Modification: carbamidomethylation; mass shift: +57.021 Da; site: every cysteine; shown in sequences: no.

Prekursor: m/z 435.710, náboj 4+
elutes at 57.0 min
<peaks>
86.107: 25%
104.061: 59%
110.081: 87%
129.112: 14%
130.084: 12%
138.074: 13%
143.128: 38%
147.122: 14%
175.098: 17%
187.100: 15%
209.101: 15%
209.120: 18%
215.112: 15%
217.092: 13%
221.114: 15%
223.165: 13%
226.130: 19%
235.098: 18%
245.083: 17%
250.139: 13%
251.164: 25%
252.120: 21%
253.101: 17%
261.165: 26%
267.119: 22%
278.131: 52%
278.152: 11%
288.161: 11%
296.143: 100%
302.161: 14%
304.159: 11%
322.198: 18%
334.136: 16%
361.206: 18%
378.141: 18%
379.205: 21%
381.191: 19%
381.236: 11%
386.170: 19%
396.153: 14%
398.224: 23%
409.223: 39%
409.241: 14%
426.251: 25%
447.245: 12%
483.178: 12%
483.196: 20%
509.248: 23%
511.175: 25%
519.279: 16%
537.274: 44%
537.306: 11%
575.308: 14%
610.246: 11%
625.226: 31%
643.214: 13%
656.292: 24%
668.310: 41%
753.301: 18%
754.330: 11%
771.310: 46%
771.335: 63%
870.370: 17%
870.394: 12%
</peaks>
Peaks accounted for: 130.08 is y1-17; 378.14 is internal EEH-18; 381.19 is y3-17; 386.17 is y6^2+; 396.15 is internal EEH; 409.22 is b4; 509.25 is y4-18; 511.18 is internal DEEH; 537.27 is b5; 656.29 is y5; 668.31 is b6; 771.34 is y6; 870.39 is b8
Proposed peptide: SAHLQMMAVDEEHNK
Posterior probability: 0.90
Lower-ranked matches: none found
Share of listed intensity explained: 24%; Bond coverage: 6 of 14; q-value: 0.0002; From protein: Protein translocase subunit SecD (secD, O26074); Position in protein: 192-206; Organism: Helicobacter pylori; Residues whose order the peaks leave open: S1-L4, M7-A8, E11-K15

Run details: The peptides come from proteins digested with trypsin.